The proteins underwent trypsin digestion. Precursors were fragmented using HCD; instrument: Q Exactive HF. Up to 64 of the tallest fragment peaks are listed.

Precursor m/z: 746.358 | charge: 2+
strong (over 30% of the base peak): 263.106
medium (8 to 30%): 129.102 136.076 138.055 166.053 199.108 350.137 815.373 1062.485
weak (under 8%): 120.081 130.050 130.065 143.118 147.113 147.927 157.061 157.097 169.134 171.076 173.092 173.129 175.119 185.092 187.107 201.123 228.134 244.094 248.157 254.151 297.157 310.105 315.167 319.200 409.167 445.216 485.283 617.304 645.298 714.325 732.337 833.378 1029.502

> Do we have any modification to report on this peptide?
Yes: oxidation on M14.

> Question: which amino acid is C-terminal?
Methionine (M).

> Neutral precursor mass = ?
Mass (neutral) 1490.701 Da, computed as (m/z − 1.00728) × 2.

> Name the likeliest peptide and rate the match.
TATSFHSTPVLSPM[Oxidation], 0.99

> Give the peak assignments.
166.053  y1+
263.106  y2+
350.137  y3+
173.092  b2+
645.298  b6+
732.337  b7+
833.378  b8+
1029.502  b10+
199.108  y2-CH4SO+
445.216  y4-H2O+
714.325  b7-H2O+
815.373  b8-H2O+
617.304  a6+
157.097  int. SP-CO
173.129  int. LS-CO
185.092  int. SP
201.123  int. LS
120.081  immonium F